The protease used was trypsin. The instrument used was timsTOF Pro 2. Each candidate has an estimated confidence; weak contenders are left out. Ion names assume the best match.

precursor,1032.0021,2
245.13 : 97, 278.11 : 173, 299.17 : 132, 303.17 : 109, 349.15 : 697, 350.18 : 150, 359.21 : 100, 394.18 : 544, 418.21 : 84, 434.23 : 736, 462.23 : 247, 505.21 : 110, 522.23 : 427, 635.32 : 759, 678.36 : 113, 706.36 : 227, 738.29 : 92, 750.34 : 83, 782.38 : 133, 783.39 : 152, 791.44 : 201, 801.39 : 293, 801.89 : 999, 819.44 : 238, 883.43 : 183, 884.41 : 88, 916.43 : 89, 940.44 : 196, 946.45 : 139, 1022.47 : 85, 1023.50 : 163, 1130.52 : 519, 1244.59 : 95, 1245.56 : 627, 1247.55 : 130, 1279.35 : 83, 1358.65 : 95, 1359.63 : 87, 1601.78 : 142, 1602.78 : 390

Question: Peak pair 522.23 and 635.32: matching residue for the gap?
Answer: A residue mass of 113.08, that of leucine or isoleucine (L/I), matches the observed gap of 113.09.

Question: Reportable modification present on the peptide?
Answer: Yes. What should be reported: carbamidomethylation on C16.

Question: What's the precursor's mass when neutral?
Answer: The calculation (m/z − 1.00728) × 2 returns 2061.990 Da.

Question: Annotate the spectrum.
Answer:
ion	m/z
int. PF	245.13
int. GGY	278.11
b4	299.17
y3	394.18
b5	462.23
y4-NH3	505.21
y4	522.23
y5	635.32
a7	678.36
b7	706.36
y6	782.38
a8	791.44
y13++	801.39
b8	819.44
precursor-NH3++	1023.50
y9	1130.52
y10	1244.59
y13	1601.78

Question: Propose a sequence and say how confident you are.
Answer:
* AIGGYPFLNGQYFIQC[Carbamidomethyl]SK: very strong

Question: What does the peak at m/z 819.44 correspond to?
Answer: m/z 819.44 is due to b8, that is, the first 8 residues (AIGGYPFL), charge 1+.

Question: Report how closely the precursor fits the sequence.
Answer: Expected m/z 1032.0064; deviation -4.2 ppm.